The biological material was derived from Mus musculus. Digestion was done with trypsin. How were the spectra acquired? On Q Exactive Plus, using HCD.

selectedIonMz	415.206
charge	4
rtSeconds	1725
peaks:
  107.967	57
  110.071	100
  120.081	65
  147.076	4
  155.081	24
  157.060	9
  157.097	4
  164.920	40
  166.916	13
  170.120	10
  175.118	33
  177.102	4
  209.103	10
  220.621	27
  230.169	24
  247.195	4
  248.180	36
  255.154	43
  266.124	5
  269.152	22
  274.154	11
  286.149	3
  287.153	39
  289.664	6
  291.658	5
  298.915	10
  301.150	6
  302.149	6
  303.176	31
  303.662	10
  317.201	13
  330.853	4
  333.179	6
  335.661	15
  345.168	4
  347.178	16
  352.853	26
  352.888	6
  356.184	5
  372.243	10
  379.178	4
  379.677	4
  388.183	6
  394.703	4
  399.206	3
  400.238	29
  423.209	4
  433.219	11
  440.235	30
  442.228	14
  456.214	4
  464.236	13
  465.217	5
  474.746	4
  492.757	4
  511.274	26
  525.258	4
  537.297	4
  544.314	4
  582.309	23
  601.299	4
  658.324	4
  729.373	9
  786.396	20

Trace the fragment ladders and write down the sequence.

The precursor appears at m/z 415.206 with charge 4+; its neutral mass is 1656.795 Da.

y ladder, starting at 19.018 for water plus a proton, read from the C-terminus:
y1 175.118: +156.100 = R
y2 303.176: +128.058 = Q
y3 440.235: +137.059 = H
y4 511.274: +71.039 = A
y5 582.309: +71.035 = A
y6 729.373: +147.064 = F
y7 786.396: +57.023 = G
Spacing between the final y ion and MH+: 871.41 = a stretch of undetermined residues

The b ions, taken from the N-terminus, build up from a proton (1.007):
b1 317.201: +316.194 = S with the terminal +229.16
b2 464.236: +147.035 = M(+15.99)
b3 601.299: +137.063 = H

Given the precursor mass, the b ion at 601.299 and the y ion at 786.396 break bonds that are 271.11 apart: a gap (could be D + R, in either order)

These steps get as far as (+229.16)-SM(+15.99)H[271.11 Da]GFAAHQR, leaving the gaps open.

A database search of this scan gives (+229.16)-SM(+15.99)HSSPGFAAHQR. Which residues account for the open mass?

- SSP: calculated 271.117, observed 271.11
Peptide mass: 1656.799 Da (calculated).

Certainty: very high, 99%
Ions assigned: 110.071 is H immonium, 120.081 is F immonium, 155.081 is internal PG, 175.118 is y1, 209.103 is internal AH, 220.621 is y3++, 230.169 is cleaved tag, 266.124 is internal HQ, 286.149 is y2-NH3, 291.658 is y5++, 301.150 is b3++, 302.149 is internal PGF, 303.176 is y2, 317.201 is b1, 335.661 is b4-H2O++, 379.178 is b5-H2O++, 388.183 is b5++, 399.206 is precursor-CH4SO++++, 400.238 is b2-CH4SO, 423.209 is y3-NH3, 440.235 is y3, 442.228 is y8++, 456.214 is b7-H2O++, 464.236 is b2, 465.217 is b7++, 511.274 is y4, 537.297 is b3-CH4SO, 582.309 is y5, 601.299 is b3, 729.373 is y6, 786.396 is y7